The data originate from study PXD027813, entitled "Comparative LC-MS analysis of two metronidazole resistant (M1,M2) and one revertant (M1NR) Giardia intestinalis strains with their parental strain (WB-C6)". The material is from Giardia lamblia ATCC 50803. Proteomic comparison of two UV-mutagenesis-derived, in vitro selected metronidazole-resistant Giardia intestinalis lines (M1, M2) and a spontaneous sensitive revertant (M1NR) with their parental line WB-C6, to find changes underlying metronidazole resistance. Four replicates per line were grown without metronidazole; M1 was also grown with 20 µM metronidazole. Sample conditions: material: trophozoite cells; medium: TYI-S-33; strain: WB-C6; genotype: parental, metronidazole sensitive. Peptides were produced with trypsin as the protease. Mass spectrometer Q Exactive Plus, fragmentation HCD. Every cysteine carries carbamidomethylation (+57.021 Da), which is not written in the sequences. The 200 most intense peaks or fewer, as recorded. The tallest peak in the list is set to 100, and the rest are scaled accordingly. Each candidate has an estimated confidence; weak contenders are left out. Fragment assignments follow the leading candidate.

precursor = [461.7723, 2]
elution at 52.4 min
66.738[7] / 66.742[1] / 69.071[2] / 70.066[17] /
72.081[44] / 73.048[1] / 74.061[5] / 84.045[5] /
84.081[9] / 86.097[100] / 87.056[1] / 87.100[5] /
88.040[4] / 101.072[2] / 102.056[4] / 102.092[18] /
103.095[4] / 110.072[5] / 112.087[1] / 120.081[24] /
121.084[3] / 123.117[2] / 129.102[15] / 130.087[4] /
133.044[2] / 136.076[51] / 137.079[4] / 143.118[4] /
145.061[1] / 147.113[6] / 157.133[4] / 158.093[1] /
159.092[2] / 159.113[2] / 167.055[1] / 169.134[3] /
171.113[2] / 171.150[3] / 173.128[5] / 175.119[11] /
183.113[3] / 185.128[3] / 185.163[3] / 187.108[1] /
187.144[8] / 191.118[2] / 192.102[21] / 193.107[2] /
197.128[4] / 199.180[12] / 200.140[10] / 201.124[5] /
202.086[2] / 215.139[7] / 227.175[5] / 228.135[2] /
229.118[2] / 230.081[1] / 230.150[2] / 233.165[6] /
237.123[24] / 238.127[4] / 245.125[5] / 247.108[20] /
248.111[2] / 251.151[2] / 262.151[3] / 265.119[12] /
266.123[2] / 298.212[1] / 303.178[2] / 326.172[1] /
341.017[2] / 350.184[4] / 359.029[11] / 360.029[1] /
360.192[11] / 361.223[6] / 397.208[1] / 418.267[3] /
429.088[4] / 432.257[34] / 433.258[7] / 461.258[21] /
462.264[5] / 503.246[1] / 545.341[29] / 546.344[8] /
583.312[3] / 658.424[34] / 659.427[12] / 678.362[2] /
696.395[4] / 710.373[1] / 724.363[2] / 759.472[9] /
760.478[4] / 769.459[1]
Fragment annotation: y1 +R (175.119) | y2 +S (262.151) | y3 +V (361.223) | y4 +A (432.257) | y5 +I (545.341) | y6 +L (658.424) | y7 +T (759.472) | b2 +YT (265.119) | y1-NH3 (158.093) | y2-NH3 (245.125) | b2-H2O (247.108) | b3-H2O (360.192) | a2 (237.123) | internal AV-CO (143.118) | internal IA-CO (157.133) | internal VS-CO (159.113) | internal AV (171.113) | internal IA (185.128) | internal VS (187.108) | internal TL-CO (187.144) | internal TL-H2O (197.128) | internal LI-CO (199.180) | internal TL (215.139) | internal LI (227.175) | internal LIA (298.212) | immonium V (72.081) | immonium T (74.061) | immonium L/I (86.097) | immonium R-NH3 (112.087) | immonium Y (136.076) | immonium L/I 13C (87.100) | immonium Y 13C (137.079) | a2 13C (238.127) | b2-H2O 13C (248.111) | b2 13C (266.123) | y4 13C (433.258) | y5 13C (546.344) | y6 13C (659.427) | y7 13C (760.478)
Match: YTLIAVSR (confident, 99%)
Mods: none
Molecular formula: C42H71N11O12
Error: +1.8 ppm
Share of listed intensity explained: 64%
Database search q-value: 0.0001
From protein: Importin beta (GL50803_0015106, A8B9C0)
Precursor neutral mass: 921.530 Da